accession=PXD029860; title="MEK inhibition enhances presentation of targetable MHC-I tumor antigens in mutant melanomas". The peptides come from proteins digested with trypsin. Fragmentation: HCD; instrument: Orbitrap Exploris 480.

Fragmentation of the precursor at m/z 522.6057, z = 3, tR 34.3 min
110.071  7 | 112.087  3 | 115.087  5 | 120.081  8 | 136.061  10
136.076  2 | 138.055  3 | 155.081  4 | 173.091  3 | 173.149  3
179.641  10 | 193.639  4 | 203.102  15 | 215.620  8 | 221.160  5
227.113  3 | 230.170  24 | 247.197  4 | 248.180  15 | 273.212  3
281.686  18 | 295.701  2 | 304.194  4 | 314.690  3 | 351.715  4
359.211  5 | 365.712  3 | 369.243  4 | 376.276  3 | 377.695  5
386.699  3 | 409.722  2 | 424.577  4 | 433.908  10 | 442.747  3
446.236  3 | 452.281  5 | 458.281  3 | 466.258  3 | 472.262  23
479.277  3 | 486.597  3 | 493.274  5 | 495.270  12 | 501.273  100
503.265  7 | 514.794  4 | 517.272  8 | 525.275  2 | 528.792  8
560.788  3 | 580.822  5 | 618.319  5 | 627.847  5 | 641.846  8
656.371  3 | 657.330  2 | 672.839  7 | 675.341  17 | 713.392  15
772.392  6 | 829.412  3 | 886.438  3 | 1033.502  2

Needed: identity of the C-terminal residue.
Serine, symbol S.

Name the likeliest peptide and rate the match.
1. [TMT6plex]-RM[Oxidation]FGGPGTASRPS	99%

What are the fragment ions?
203.102,y_2
446.236,y_4
517.272,y_5
618.319,y_6
675.341,y_7
772.392,y_8
386.699,y_8^2+
829.412,y_9
886.438,y_10
1033.502,y_11
193.639,b_1^2+
525.275,b_8^2+
560.788,b_9^2+
657.330,y_7-H2O
377.695,y_8-H2O^2+
501.273,precursor-CH4SO^3+
112.087,imm(R-NH3)
120.081,imm(F)
230.170,intact tag